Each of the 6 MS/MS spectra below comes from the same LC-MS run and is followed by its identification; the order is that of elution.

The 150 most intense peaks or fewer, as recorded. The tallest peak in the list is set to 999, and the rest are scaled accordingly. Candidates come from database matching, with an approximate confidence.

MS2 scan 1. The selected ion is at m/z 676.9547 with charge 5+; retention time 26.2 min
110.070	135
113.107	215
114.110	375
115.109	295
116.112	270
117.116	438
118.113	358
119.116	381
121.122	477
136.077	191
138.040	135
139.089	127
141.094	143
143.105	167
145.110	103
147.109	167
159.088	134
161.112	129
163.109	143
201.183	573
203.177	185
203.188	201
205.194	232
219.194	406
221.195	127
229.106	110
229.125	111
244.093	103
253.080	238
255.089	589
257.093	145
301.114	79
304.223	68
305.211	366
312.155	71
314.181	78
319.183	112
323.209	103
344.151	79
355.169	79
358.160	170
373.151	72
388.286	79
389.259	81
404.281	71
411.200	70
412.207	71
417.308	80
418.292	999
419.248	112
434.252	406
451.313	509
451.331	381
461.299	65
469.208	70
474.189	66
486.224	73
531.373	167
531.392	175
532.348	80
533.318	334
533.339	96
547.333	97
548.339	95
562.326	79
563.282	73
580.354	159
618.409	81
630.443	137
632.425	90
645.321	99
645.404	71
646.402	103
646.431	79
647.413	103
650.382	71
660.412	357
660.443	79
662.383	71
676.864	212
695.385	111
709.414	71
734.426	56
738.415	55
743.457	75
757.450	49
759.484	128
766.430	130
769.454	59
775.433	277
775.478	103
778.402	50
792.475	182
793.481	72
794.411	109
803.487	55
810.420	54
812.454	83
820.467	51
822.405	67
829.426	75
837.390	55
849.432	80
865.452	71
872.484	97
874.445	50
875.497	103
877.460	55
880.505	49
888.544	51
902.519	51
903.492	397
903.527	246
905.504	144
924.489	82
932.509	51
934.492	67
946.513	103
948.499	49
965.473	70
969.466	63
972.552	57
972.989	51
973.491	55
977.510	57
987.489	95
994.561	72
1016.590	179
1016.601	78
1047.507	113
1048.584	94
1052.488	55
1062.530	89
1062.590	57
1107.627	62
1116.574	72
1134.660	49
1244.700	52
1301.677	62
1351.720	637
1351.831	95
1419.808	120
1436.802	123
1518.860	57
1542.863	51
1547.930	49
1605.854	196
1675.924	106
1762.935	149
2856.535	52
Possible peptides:
1. [+304.2054]-ILEDQIAESGEQSASVK[+304.2054]DEYEK[+304.2054]: almost certain
Assignments: reporter = 113.107, reporter = 114.110, reporter = 115.109, reporter = 116.112, reporter = 117.116, reporter = 118.113, reporter = 119.116, reporter = 121.122, imm(Y) = 136.077, cleaved tag = 305.211, b1+ = 418.292, y1+ = 451.313, b2+ = 531.373, y2+ = 580.354, a3+ = 632.425, b3+ = 660.412, internal-SVK[+304.2054]D = 734.426, b4+ = 775.433, y4+ = 872.484, b5+ = 903.492, y11++ = 946.513, y5-H2O+ = 969.466, y5+ = 987.489, b6+ = 1016.590, y6+ = 1419.808, y7+ = 1518.860, y8+ = 1605.854

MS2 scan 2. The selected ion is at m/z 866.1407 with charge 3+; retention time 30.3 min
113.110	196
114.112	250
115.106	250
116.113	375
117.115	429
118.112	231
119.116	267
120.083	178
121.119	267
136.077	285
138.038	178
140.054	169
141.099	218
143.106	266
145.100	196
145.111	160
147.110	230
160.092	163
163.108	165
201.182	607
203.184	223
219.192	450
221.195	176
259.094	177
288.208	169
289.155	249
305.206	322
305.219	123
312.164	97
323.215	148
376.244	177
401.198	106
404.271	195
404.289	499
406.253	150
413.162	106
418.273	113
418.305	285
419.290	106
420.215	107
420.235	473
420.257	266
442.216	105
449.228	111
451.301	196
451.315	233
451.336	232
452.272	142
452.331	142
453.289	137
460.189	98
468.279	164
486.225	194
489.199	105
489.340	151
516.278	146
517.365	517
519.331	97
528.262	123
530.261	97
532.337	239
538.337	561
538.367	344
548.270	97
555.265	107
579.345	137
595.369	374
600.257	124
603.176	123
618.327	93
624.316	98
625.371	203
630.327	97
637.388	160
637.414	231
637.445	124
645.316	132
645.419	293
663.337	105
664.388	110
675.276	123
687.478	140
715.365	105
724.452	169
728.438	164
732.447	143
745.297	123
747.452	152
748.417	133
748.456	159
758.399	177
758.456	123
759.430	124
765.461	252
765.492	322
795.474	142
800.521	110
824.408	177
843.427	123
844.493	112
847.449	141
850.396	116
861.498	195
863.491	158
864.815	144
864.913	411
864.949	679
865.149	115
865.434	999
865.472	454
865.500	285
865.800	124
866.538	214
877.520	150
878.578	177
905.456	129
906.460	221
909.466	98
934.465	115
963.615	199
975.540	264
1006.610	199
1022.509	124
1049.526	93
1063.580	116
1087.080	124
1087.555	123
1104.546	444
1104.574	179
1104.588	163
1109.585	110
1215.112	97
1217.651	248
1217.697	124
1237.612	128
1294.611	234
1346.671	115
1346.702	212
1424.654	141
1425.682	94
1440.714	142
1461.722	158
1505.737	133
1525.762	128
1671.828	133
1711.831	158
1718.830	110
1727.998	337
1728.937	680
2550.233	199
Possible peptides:
1. [+304.2054]-LNLSENELEDEGAIQVSK[+304.2054]: almost certain
Assignments: reporter = 113.110, reporter = 114.112, reporter = 115.106, reporter = 116.113, reporter = 117.115, reporter = 118.112, reporter = 119.116, reporter = 121.119, y1+ = 451.315, b2+ = 532.337, y2+ = 538.337, y3+ = 637.414, b3+ = 645.419, b4+ = 732.447, y4-H2O+ = 747.452, y4-NH3+ = 748.456, y4+ = 765.461, b5+ = 861.498, b6+ = 975.540, y7+ = 1006.610, b7-NH3+ = 1087.555, b7+ = 1104.588, b8+ = 1217.651, b9+ = 1346.702, b10+ = 1461.722, b13+ = 1718.830

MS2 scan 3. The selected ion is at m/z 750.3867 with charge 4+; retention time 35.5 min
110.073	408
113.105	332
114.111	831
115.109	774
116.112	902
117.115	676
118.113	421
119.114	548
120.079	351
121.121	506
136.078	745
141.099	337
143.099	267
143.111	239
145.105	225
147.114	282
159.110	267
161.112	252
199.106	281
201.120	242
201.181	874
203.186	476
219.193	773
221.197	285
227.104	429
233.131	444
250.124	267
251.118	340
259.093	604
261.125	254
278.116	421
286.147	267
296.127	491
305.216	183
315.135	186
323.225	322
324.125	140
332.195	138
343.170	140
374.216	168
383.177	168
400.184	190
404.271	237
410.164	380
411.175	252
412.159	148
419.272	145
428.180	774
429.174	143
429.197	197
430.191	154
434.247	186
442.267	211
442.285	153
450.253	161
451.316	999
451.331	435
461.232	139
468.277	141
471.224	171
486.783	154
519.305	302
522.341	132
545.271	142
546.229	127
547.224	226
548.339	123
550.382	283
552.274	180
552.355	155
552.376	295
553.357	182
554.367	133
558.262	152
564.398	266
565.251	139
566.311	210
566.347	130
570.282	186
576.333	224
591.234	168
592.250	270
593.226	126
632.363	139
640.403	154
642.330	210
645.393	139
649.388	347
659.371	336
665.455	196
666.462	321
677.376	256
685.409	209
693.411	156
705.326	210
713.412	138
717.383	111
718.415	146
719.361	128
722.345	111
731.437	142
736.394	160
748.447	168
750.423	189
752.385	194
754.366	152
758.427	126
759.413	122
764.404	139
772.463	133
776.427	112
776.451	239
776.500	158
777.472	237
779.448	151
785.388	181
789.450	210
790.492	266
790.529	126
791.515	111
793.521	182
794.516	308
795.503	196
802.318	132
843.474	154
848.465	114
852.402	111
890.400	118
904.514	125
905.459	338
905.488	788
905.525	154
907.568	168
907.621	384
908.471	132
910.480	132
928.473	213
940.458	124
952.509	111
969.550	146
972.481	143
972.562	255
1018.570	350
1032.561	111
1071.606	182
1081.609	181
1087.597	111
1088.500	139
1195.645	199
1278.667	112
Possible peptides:
1. [+304.2054]-VDGTVEIPYISDENAGEDPELK[+304.2054]: highly likely
Assignments: reporter = 113.105, reporter = 114.111, reporter = 115.109, reporter = 116.112, reporter = 117.115, reporter = 118.113, reporter = 119.114, reporter = 121.121, imm(Y) = 136.078, y1+ = 451.316, b2+ = 519.305, a3+ = 548.339, y2+ = 564.398, b3+ = 576.333, b4-H2O+ = 659.371, b4+ = 677.376, a5+ = 748.447, b5-H2O+ = 758.427, b5+ = 776.451, y4+ = 790.492, y13-NH3++ = 852.402, b6+ = 905.488, y5+ = 905.525, b7+ = 1018.570, b9+ = 1278.667

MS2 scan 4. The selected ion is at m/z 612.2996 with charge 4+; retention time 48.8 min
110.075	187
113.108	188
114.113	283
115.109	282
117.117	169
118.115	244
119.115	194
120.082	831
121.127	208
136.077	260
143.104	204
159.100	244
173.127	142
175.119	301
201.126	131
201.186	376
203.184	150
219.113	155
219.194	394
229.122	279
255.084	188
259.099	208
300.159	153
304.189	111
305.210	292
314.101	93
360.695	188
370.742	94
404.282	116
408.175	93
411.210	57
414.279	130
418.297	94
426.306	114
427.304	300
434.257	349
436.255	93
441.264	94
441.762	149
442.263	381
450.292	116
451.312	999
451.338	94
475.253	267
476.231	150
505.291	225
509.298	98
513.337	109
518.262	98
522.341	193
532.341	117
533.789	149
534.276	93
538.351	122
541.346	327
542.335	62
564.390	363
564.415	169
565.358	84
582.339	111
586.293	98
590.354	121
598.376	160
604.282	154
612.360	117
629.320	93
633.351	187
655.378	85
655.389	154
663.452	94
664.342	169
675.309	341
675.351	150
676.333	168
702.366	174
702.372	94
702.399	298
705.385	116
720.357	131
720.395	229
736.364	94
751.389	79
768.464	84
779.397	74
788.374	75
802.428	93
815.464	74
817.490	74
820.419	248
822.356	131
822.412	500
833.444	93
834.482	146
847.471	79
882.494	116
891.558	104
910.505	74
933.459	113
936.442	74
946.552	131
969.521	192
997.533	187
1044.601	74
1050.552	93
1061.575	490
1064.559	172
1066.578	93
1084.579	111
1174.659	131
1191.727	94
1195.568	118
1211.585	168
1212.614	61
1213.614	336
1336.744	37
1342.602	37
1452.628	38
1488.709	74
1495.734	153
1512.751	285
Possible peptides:
1. [+304.2054]-HVGGLNNSELADIFAEWNR: highly likely
Assignments: reporter = 113.108, reporter = 114.113, reporter = 115.109, reporter = 117.117, reporter = 118.115, reporter = 119.115, y1+ = 175.119, cleaved tag = 305.210, a1+ = 414.279, b6++ = 441.762, b1+ = 442.263, a2+ = 513.337, b8-NH3++ = 533.789, b2+ = 541.346, y4+ = 604.282, b4+ = 655.378, y5+ = 675.309, b5+ = 768.464, b6+ = 882.494, b8-NH3+ = 1066.578, b9+ = 1212.614

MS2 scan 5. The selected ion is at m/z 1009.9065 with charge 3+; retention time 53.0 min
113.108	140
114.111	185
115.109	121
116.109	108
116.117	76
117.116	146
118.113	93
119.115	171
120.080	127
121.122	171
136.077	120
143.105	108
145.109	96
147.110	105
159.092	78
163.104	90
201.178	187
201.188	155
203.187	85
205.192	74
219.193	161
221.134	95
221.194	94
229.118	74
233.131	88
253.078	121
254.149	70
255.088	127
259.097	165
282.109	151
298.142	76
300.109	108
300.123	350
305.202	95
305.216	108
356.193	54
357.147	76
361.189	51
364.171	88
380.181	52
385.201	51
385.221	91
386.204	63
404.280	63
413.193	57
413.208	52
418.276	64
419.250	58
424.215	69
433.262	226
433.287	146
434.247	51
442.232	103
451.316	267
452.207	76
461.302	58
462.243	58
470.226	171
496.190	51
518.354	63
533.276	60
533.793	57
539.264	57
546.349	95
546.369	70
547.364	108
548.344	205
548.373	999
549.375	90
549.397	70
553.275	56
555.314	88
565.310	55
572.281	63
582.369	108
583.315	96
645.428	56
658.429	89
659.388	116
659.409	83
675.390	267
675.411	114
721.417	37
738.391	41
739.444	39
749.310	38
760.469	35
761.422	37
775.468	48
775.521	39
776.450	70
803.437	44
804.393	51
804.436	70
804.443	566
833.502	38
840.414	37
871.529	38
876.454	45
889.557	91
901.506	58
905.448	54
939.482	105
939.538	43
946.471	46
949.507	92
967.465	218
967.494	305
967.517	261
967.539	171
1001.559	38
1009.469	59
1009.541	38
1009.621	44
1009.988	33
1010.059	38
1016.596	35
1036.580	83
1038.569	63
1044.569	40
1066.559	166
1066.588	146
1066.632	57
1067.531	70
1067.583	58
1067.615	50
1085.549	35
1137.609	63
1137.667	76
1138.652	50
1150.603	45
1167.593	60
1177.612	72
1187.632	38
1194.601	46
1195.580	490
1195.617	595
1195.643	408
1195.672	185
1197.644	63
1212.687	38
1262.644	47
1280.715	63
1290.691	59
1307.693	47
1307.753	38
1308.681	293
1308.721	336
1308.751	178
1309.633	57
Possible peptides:
1. [+304.2054]-QLEEYVEIPSDIGITFNVQPK[+304.2054]: almost certain
Assignments: reporter = 113.108, reporter = 114.111, reporter = 115.109, reporter = 116.109, reporter = 116.117, reporter = 117.116, reporter = 118.113, reporter = 119.115, reporter = 121.122, imm(Y) = 136.077, b1+ = 433.262, y1+ = 451.316, internal-PSDIG = 470.226, a2+ = 518.354, b2+ = 546.349, y2+ = 548.373, y2+ isotope = 549.375, y3-NH3+ = 659.409, b3+ = 675.390, y12-NH3++ = 803.437, b4+ = 804.443, y5+ = 889.557, b5-H2O+ = 949.507, b5+ = 967.494, a6+ = 1038.569, b6+ = 1066.559, y7+ = 1137.667, b7-H2O+ = 1177.612, b7+ = 1195.617, b8-H2O+ = 1290.691, y9+ = 1307.753, b8+ = 1308.681

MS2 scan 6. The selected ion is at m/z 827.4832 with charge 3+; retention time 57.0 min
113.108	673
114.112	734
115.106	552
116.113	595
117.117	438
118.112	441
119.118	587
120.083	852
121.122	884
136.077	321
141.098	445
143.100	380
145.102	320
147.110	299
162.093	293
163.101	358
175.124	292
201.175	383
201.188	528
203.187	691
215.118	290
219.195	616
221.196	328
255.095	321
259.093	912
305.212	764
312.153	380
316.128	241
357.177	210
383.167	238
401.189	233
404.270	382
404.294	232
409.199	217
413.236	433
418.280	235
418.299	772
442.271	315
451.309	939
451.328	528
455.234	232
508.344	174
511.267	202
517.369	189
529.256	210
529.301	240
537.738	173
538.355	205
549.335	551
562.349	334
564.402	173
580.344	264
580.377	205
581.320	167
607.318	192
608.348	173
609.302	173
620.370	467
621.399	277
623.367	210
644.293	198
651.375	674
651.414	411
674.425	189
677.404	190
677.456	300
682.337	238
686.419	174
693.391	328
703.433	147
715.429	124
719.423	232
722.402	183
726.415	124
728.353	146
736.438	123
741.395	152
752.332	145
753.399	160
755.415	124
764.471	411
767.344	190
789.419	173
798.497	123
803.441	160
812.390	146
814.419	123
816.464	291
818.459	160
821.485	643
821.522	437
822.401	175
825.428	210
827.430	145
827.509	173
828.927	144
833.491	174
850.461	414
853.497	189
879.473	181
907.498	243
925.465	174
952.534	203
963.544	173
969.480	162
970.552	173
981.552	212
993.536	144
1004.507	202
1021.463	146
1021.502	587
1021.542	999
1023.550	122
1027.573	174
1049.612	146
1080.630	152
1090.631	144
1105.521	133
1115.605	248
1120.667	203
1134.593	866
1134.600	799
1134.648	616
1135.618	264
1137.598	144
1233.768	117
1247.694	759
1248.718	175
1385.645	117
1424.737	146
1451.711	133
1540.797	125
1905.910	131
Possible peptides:
1. [+304.2054]-LMATEGNLILADIGLAEK[+304.2054]: almost certain
Assignments: reporter = 113.108, reporter = 114.112, reporter = 115.106, reporter = 116.113, reporter = 117.117, reporter = 118.112, reporter = 119.118, reporter = 121.122, cleaved tag = 305.212, internal-ADIG = 357.177, internal-ILAD = 413.236, b1+ = 418.299, y1+ = 451.309, b2+ = 549.335, y2-H2O+ = 562.349, b3+ = 620.370, y4+ = 764.471, parent-H2O+++ = 821.485, b5+ = 850.461, b6+ = 907.498, a7+ = 993.536, b7-NH3+ = 1004.507, b7+ = 1021.542, y17-NH3++ = 1023.550, y7+ = 1049.612, y8+ = 1120.667, b8+ = 1134.600, b9+ = 1247.694

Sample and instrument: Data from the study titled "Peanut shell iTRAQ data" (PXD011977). Organism(s): Arachis hypogaea. Sample details: run type: fraction series; material: shell; extract: high-pH reversed-phase peptide fraction; itraq channels: mixed treatment conditions. Proteins were digested with trypsin. Recorded on TripleTOF 5600.